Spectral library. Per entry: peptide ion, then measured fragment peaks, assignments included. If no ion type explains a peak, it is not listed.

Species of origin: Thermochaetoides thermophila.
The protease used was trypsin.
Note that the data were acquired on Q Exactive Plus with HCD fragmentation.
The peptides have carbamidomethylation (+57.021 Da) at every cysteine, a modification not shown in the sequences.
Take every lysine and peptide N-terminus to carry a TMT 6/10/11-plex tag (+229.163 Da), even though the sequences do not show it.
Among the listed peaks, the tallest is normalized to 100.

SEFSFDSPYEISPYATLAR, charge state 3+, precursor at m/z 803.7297
120.0805 17 immonium F
136.0752 13 immonium Y
175.1185 14 y1
230.1696 23 tag ion
233.1278 27 internal-PY-CO
261.1226 19 internal-PY
390.1648 29 internal-PYE
396.2237 7 y7²⁺
446.2433 9 b2
460.2865 6 y4
531.3246 10 y5
593.3115 14 b3
662.3315 12 b4-H2O
680.3445 31 b4
694.3865 13 y6
791.4399 94 y7
827.4134 16 b5
878.4716 100 y8
942.4385 74 b6
991.5557 41 y9
1001.4702 8 a7
1011.4589 39 b7-H2O
1029.4686 81 b7
1120.5979 22 y10
1283.6594 15 y11
1289.5945 6 b9
1380.7156 7 y12
1418.6270 12 b10
Confidence: 99%

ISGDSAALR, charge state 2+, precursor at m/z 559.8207
112.0868 4 immonium R-NH3
158.0921 13 y1-NH3
175.1187 73 y1
230.1698 62 tag ion
271.1760 20 y2-NH3
315.2587 22 a1
342.2130 8 y3-NH3
343.2534 28 b1
430.2834 8 b2
517.3085 100 y5
550.8167 19 p-H2O²⁺
602.3338 77 b4
671.3560 8 b5-H2O
689.3637 33 b5
732.4090 9 a6
760.4025 51 b6
776.3887 66 y8
803.4451 8 a7
831.4407 89 b7
916.5295 4 a8
944.5259 24 b8
Confidence: 99%

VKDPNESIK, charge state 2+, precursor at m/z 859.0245
230.1697 27 tag ion
301.2428 5 a1
329.2377 7 b1
376.2746 23 y1
489.3597 4 y2
571.3356 2 b6²⁺
576.3909 12 y3
614.8505 4 b7²⁺
686.4951 10 b2
694.9102 6 y8²⁺
705.4333 3 y4
801.5225 99 b3
850.0208 9 p-H2O²⁺
850.5164 11 p-NH3²⁺
916.5284 100 y6
1012.6171 2 b5
1031.5551 8 y7
1113.6666 3 a6
1141.6621 9 b6
1228.6917 5 b7
1313.7816 3 a8
1341.7736 7 b8
1388.8142 6 y8
Confidence: 99%